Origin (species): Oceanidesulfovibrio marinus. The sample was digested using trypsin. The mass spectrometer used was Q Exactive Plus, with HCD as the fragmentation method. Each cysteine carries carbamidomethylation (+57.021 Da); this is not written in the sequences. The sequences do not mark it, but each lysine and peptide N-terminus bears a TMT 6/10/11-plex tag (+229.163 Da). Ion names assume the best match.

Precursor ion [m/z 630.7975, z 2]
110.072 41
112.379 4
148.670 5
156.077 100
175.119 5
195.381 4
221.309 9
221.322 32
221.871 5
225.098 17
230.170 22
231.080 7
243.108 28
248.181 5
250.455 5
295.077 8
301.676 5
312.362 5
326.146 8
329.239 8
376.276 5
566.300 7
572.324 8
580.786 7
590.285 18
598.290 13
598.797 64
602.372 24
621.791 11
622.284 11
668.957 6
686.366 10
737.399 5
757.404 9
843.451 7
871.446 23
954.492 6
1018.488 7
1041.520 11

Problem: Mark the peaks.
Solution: y1 +H at 156.077, y2 +S at 243.108, b1 +V at 329.239, b3 +NE at 572.324, b4 +N at 686.366, b5 +A at 757.404, b6 +N at 871.446, b7 +M[+15.9949] at 1018.488, y2-H2O at 225.098, y3-CH4SO at 326.146, b8-CH4SO at 1041.520, a6 at 843.451, parent-CH4SO²⁺ at 598.797, parent-H2O²⁺ at 621.791, parent-NH3²⁺ at 622.284, imm. H at 110.072, whole tag at 230.170

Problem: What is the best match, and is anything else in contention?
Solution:
- VNENANM[+15.9949]SH - 0.99

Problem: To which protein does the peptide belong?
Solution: Ribonucleoside triphosphate reductase (E8L03_16020, A0ABX6NJY1), residues 116 to 124; number of other genes with the same peptide: 1.